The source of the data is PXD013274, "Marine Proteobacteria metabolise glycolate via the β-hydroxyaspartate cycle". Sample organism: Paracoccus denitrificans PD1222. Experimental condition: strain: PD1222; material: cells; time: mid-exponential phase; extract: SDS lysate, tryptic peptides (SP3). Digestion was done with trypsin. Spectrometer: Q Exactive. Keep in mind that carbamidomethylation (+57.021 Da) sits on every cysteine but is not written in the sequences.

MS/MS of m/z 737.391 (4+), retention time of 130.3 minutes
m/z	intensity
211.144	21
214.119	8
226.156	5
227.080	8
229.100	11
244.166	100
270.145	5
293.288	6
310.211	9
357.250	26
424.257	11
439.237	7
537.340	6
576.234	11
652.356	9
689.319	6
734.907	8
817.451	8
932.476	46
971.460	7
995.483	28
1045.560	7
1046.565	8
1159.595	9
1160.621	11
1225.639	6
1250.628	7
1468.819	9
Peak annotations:
ion	m/z
internal PL	211.144
internal VN	214.119
y2-H2O	226.156
internal PM	229.100
y2	244.166
internal PLV	310.211
y3	357.250
internal PLVN	424.257
internal PMPL	439.237
internal PLVNI	537.340
y13++	734.907
y7	817.451
y8	932.476
b9	995.483
y9	1045.560
y20-H2O++	1046.565
y10	1159.595
y13	1468.819
Suggested sequence: MDKFTTLTGIAAPMPLVNIDTDMIIPK - probable, 90%
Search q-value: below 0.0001 | Source protein: 3-isopropylmalate dehydratase small subunit (leuD, A1B515) | Organism: Paracoccus denitrificans | Order not shown by the fragments: M1-G9, I10-M14, P15-V17, T21-I24, P26-K27